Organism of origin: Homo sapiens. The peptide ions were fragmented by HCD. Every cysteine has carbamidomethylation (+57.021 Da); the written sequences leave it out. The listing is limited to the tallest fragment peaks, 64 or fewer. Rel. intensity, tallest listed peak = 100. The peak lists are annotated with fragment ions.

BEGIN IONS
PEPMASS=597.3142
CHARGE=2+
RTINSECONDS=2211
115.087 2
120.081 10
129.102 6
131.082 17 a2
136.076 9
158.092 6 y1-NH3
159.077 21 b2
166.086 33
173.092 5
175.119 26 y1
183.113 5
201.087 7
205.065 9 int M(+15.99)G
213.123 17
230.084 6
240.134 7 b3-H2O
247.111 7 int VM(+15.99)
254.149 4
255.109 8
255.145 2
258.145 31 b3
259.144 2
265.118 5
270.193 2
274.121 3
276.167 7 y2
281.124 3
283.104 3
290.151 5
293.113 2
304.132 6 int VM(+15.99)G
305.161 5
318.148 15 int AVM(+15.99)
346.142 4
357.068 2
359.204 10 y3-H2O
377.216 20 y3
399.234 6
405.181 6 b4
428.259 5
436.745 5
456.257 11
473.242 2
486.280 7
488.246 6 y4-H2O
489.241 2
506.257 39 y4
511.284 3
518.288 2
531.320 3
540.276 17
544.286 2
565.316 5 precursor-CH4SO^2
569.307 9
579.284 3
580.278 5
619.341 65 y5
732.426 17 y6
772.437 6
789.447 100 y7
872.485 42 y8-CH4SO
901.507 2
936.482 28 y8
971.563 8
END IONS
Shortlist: {"SAVM(+15.99)GLIETTR": "99%"}
Mods: oxidation on M4
Molecular formula: C49H88N14O18S
Calculated monoisotopic mass: 1192.6122 Da
Error: +1.4 ppm
Intensity explained: 66%
Protein's organism: Homo sapiens
Neutral mass: 1192.614 Da